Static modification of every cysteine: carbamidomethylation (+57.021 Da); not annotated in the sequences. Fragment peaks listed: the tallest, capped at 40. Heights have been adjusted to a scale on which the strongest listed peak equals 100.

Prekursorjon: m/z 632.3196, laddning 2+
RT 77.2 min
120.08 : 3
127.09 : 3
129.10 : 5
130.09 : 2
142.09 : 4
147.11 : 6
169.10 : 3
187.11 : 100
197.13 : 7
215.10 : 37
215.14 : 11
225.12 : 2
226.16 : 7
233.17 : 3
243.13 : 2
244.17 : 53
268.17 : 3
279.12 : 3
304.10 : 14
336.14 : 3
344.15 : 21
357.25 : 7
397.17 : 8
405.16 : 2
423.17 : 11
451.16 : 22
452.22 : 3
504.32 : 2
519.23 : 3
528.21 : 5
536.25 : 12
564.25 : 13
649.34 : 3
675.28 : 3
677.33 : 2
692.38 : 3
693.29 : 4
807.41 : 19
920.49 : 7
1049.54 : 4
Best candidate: DVEIN[Deamidated]GMFIPK, probability 0.99
Mods: deamidation on N5
Mass error: +2.3 ppm
Matched intensity: 78%
Bonds covered: 8 of 10
Order not fixed by the main ion series: D1-V2, G6-M7
What each peak is: a2 (187.11); y2 (244.17); b2 (215.10); int(N[Deamidated]GMF) (451.16); b3 (344.15); y7 (807.41); int(N[Deamidated]GM) (304.10); int(EI-28) (215.14); y3 (357.25); y2-18 (226.16); y8 (920.49); y1 (147.11); y1-18 (129.10); y9 (1049.54); y6 (692.38); imm F (120.08); int(MF) (279.12); int(GMF) (336.14); int(EI-18) (225.12); y4 (504.32); y1-17 (130.09); int(EI) (243.13)

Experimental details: The biological material was derived from Homo sapiens. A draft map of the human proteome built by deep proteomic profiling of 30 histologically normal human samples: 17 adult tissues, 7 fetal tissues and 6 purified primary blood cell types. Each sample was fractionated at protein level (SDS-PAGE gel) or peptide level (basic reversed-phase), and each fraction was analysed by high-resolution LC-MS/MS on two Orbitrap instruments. Recorded for this sample: clinical group: histologically normal; time: fetal; material: liver; extract: basic reversed-phase peptide fractionation; method: basic reversed-phase fractionation, LTQ Orbitrap Elite; fraction: 05. Protein digestion was performed with trypsin. Frag. method: HCD.